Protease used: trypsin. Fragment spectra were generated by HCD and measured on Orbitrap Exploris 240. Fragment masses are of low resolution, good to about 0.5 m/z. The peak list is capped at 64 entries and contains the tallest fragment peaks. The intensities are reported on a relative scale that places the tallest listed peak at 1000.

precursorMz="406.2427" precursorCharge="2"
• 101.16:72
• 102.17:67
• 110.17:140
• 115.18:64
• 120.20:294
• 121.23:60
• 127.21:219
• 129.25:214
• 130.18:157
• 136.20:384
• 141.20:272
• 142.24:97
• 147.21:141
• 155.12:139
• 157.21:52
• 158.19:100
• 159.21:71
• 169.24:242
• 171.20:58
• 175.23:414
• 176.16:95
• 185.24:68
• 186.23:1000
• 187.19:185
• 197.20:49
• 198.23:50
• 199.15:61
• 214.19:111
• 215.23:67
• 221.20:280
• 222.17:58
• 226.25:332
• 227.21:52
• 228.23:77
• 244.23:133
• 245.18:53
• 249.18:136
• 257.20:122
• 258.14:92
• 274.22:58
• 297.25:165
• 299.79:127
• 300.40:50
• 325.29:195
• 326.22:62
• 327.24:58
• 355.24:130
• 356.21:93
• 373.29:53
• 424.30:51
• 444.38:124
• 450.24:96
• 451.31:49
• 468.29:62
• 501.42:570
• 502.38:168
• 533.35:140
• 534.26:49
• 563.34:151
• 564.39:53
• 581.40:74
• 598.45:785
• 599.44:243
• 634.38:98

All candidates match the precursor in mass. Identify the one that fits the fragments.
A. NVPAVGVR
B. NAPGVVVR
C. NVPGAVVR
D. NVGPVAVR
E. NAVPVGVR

Option C: NVPGAVVR. Matches among the b and y ions: 7 for A, 4 for B, 9 for C, 7 for D and 4 for E.

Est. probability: 0.99
Fragment annotation: 175.23 (y1) | 274.22 (y2) | 373.29 (y3) | 444.38 (y4) | 501.42 (y5) | 598.45 (y6) | 299.79 (y6++) | 214.19 (b2) | 157.21 (y1-H2O) | 158.19 (y1-NH3) | 257.20 (y2-NH3) | 355.24 (y3-H2O) | 581.40 (y6-NH3) | 197.20 (b2-NH3) | 186.23 (a2) | 502.38 (y5 13C) | 599.44 (y6 13C)